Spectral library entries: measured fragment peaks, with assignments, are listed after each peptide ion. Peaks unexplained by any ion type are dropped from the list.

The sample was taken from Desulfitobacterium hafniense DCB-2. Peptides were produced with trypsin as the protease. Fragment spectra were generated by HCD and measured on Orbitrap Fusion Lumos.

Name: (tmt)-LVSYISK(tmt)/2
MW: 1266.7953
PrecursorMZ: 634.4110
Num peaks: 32
136.077 5 imm(Y)
223.110 3 int(SY-CO)
230.172 100 intact tag
251.105 2 int(SY)
315.262 32 a1
332.163 3 int(VSY-H2O)
343.258 56 b1
350.174 2 int(VSY)
364.190 1 int(SYI)
376.280 19 y1
414.332 9 a2
442.327 32 b2
445.301 2 y2-H2O
463.313 39 y2
501.365 4 a3
511.350 5 b3-H2O
529.360 31 b3
576.398 20 y3
625.407 3 p-H2O^2
664.430 14 a4
674.414 10 b4-H2O
692.425 31 b4
739.463 16 y4
777.515 5 a5
805.510 19 b5
808.485 2 y5-H2O
826.495 41 y5
864.548 1 a6
874.531 1 b6-H2O
892.543 8 b6
907.555 2 y6-H2O
925.565 33 y6
Match confidence: 0.99

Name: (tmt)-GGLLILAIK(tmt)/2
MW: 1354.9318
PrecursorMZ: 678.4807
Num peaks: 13
230.172 100 intact tag
344.217 14 b2
376.279 52 y1
429.307 40 a3
457.302 73 b3
489.365 34 y2
560.402 65 y3
570.386 87 b4
673.488 36 y4
683.472 93 b5
786.571 21 y5
796.556 69 b6
867.595 34 b7
Match confidence: 0.99

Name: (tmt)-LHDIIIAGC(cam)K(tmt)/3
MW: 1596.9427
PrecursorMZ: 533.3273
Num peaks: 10
110.072 48 imm(H)
230.172 100 intact tag
298.177 24 b3^2
315.263 12 a1
343.258 20 b1
376.280 76 y1
593.334 16 y3
595.346 16 b3
664.372 9 y4
708.428 8 b4
Match confidence: 0.99

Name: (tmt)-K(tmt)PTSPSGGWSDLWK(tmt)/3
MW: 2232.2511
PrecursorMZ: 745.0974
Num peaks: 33
159.093 61 imm(W)
230.172 100 intact tag
294.220 18 b1^2
376.280 76 y1
393.272 13 b3^2
427.783 9 b4-H2O^2
436.788 20 b4^2
528.831 16 b6^2
557.344 16 b7^2
559.439 13 a1
562.361 75 y2
585.854 32 b8^2
587.434 58 b1
675.446 52 y3
678.892 7 b9^2
722.410 9 b10^2
770.916 7 b11-H2O^2
779.925 65 b11^2
785.539 9 b3
790.473 29 y4
836.467 11 b12^2
844.575 11 a4
872.567 12 b4
877.506 50 y5
1063.588 9 y6
1113.676 9 b7
1120.609 10 y7
1170.698 15 b8
1177.630 13 y8
1264.661 13 y9
1361.718 20 y10
1558.830 7 b11
1646.849 10 y13
Match confidence: 0.99

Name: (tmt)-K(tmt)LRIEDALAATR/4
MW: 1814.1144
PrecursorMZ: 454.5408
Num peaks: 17
158.094 13 y1-NH3
175.121 36 y1
230.172 100 intact tag
259.143 10 y2-NH3
276.170 8 y2
294.220 6 b1^2
347.207 12 y3
405.265 44 b6^3
418.245 45 y4
420.301 11 b3-NH3^2
531.330 16 y5
598.880 33 b6-NH3^2
602.368 20 y6
607.393 18 b6^2
607.895 22 b6^2 iso1
642.910 14 b7^2
699.453 8 b8^2
Match confidence: 0.99